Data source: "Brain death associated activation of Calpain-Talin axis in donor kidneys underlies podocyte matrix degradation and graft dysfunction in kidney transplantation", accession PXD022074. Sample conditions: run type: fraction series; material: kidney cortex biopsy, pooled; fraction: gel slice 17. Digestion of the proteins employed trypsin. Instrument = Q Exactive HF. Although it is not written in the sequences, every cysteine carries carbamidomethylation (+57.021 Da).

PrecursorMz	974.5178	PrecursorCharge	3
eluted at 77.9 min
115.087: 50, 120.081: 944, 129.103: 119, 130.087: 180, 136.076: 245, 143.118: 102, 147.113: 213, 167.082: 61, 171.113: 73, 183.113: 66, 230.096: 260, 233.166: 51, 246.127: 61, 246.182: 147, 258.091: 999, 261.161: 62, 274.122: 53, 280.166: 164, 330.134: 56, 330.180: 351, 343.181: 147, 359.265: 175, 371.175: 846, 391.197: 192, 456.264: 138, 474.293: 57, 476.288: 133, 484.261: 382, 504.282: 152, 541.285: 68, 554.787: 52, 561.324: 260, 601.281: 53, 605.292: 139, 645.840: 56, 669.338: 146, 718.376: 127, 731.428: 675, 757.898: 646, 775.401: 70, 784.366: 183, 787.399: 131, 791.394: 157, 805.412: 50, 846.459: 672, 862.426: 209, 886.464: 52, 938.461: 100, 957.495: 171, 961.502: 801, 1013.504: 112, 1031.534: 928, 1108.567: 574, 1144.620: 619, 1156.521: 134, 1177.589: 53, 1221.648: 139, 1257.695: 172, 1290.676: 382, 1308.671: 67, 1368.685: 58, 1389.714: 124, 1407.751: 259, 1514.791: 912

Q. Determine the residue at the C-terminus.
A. The residue is lysine (K).

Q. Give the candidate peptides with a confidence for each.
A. GLYGIKDDVFLSVPCILGQN[Deamidated]GISDLVK
Estimated probability: 0.99
Lower-ranked matches: n/a

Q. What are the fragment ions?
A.
147.11	y1
246.18	y2
359.27	y3
474.29	y4
561.32	y5
731.43	y7
846.46	y8
1031.53	y10
1144.62	y11
1257.70	y12
1514.79	y14
757.90	y14(2+)
171.11	b2
391.20	b4
504.28	b5
862.43	b8
961.50	b9
1108.57	b10
554.79	b10(2+)
1221.65	b11
1308.67	b12
1407.75	b13
129.10	y1-H2O
130.09	y1-NH3
957.50	y9-NH3
1290.68	b12-H2O
645.84	b12-H2O(2+)
143.12	a2
476.29	a5
230.10	int. PC-CO
233.17	int. FL-CO
246.13	int. CI-CO
258.09	int. PC
261.16	int. FL
274.12	int. CI
371.18	int. PCI
484.26	int. PCIL
669.34	int. PCILGQ
120.08	imm(F)
136.08	imm(Y)

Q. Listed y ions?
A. y1, y2, y3, y4, y5, y7, y8, y10, y11, y12 and y14.

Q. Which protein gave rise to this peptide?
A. L-lactate dehydrogenase A chain (LDHA, P00338), residues 279 to 305.

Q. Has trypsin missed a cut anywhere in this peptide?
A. Cleavage did not occur after K6; the total is 1.

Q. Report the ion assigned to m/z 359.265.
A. Assignment for m/z 359.265: y3, i.e. the last 3 residues (LVK), charge 1+.